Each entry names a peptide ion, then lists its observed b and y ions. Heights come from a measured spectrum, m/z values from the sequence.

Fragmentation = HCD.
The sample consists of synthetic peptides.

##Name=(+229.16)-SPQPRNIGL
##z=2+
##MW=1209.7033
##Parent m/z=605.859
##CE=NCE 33
(132.102,30) [y1]
(189.123,80) [y2]
(302.207,30) [y3]
(317.202,1000) [b1]
(398.237,330) [b5 2+]
(399.235,40) [y7 2+]
(416.250,20) [y4]
(447.761,80) [y8 2+]
(455.259,250) [b6 2+]
(511.801,120) [b7 2+]
(540.312,210) [b8 2+]
(542.314,800) [b3]
(669.404,220) [y6]
(797.463,40) [y7]
(894.516,840) [y8]

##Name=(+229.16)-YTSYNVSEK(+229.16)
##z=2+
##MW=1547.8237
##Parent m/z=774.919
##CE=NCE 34
(376.276,1000) [y1]
(393.234,970) [b1]
(494.281,510) [b2]
(505.318,320) [y2]
(581.313,390) [b3]
(592.350,970) [y3]
(691.419,370) [y4]
(744.377,370) [b4]
(805.462,500) [y5]
(858.419,700) [b5]
(957.488,510) [b6]
(968.525,280) [y6]
(1044.520,220) [b7]
(1055.557,410) [y7]
(1156.605,740) [y8]
(1173.562,340) [b8]

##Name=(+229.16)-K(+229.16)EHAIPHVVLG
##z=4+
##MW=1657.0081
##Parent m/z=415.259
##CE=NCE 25
(189.123,160) [y2]
(285.181,30) [b3 3+]
(308.860,40) [b4 3+]
(346.555,60) [b5 3+]
(358.739,20) [b2 2+]
(378.906,40) [b6 3+]
(424.592,1000) [b7 3+]
(427.268,90) [b3 2+]
(457.615,350) [b8 3+]
(462.787,140) [b4 2+]
(490.638,120) [b9 3+]
(519.329,340) [b5 2+]
(567.855,20) [b6 2+]
(621.372,20) [y6]
(636.385,200) [b7 2+]

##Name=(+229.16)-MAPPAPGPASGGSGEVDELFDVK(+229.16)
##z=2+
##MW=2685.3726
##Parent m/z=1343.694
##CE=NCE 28
(361.211,100) [b1]
(376.276,140) [y1]
(432.248,500) [b2]
(475.344,340) [y2]
(529.301,70) [b3]
(590.371,50) [y3]
(697.390,440) [b5]
(737.440,40) [y4]
(850.524,40) [y5]
(851.465,40) [b7]
(979.566,120) [y6]
(995.502,100) [y18 2+]
(1019.555,30) [b9]
(1031.021,20) [y19 2+]
(1079.547,10) [y20 2+]
(1094.593,20) [y7]
(1106.587,30) [b10]
(1128.073,1000) [y21 2+]
(1163.608,210) [b11]
(1193.661,30) [y8]
(1220.630,10) [b12]
(1307.661,20) [b13]
(1322.704,20) [y9]
(1493.726,10) [b15]
(1580.801,10) [y13]
(1667.833,20) [y14]
(1707.821,30) [b17]
(1989.997,40) [y18]

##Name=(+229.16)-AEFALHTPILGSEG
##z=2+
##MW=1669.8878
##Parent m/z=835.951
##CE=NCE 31
(205.082,20) [y2]
(292.114,20) [y3]
(301.207,50) [b1]
(349.135,30) [y4]
(430.250,80) [b2]
(462.219,200) [y5]
(500.277,1000) [b7 2+]
(548.803,250) [b8 2+]
(575.304,20) [y6]
(577.318,80) [b3]
(605.345,810) [b9 2+]
(648.355,390) [b4]
(661.887,330) [b10 2+]
(672.356,620) [y7]
(690.398,150) [b11 2+]
(733.914,110) [b12 2+]
(761.440,790) [b5]
(773.404,110) [y8]
(798.435,170) [b13 2+]
(898.498,500) [b6]
(910.463,40) [y9]
(999.546,530) [b7]
(1023.547,10) [y10]
(1209.683,30) [b9]

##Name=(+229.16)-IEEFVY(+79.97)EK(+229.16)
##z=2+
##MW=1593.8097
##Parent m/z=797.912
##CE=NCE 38
(343.254,950) [b1]
(376.276,1000) [y1]
(424.212,10) [y4 2+]
(472.297,810) [b2]
(505.318,320) [y2]
(601.339,810) [b3]
(748.408,570) [b4]
(847.476,470) [b5]
(994.485,240) [y5]
(1090.506,130) [b6]
(1123.527,70) [y6]
(1219.549,130) [b7]
(1252.570,120) [y7]

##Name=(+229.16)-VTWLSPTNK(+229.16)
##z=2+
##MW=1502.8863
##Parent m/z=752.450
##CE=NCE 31
(329.239,710) [b1]
(344.713,20) [y4 2+]
(376.276,210) [y1]
(430.286,470) [b2]
(490.319,130) [y2]
(591.366,50) [y3]
(616.366,480) [b3]
(688.419,1000) [y4]
(729.450,650) [b4]
(775.451,950) [y5]
(816.482,550) [b5]
(888.535,400) [y6]
(1014.582,40) [b7]
(1074.615,240) [y7]
(1128.625,60) [b8]
(1175.662,500) [y8]

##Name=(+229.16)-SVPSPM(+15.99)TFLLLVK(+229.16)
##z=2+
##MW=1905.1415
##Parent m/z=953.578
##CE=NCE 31
(317.202,270) [b1]
(376.276,380) [y1]
(416.271,1000) [b2]
(475.344,200) [y2]
(588.428,220) [y3]
(600.355,210) [b4]
(653.904,130) [y9 2+]
(701.512,100) [y4]
(745.946,90) [y11 2+]
(795.481,80) [y12 2+]
(814.596,90) [y5]
(961.665,100) [y6]
(1062.712,50) [y7]
(1092.560,20) [b8]
(1205.644,50) [b9]
(1306.801,100) [y9]
(1318.728,70) [b10]
(1393.833,20) [y10]
(1431.812,80) [b11]
(1490.885,430) [y11]
(1530.880,60) [b12]

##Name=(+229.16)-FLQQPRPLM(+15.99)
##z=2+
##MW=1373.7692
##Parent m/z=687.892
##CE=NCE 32
(166.053,125) [y1]
(376.190,250) [y3]
(377.239,500) [b1]
(490.323,375) [b2]
(500.301,750) [b6 2+]
(605.369,500) [b8 2+]
(618.381,500) [b3]
(629.344,250) [y5]
(746.440,1000) [b4]
(885.461,125) [y7]
(998.545,125) [y8]

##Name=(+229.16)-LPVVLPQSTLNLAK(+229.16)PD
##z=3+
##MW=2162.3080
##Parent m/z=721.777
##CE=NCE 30
(231.098,240) [y2]
(343.254,100) [b1]
(539.375,70) [b3]
(588.355,130) [y3]
(638.444,320) [b4]
(659.393,280) [y4]
(706.901,50) [y11 2+]
(751.528,1000) [b5]
(772.477,90) [y5]
(886.520,170) [y6]
(967.116,190) [b14 2+]
(976.639,70) [b7]
(999.604,40) [y7]
(1063.671,20) [b8]
(1100.651,10) [y8]
(1164.719,20) [b9]
(1187.683,10) [y9]
(1412.795,10) [y11]

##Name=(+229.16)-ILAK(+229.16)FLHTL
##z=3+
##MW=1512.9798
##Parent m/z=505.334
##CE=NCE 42
(132.102,50) [y1]
(233.150,100) [y2]
(343.254,150) [b1]
(370.208,30) [y3]
(442.820,910) [b4 2+]
(456.338,140) [b2]
(516.354,1000) [b5 2+]
(527.375,80) [b3]
(572.897,460) [b6 2+]
(884.633,20) [b4]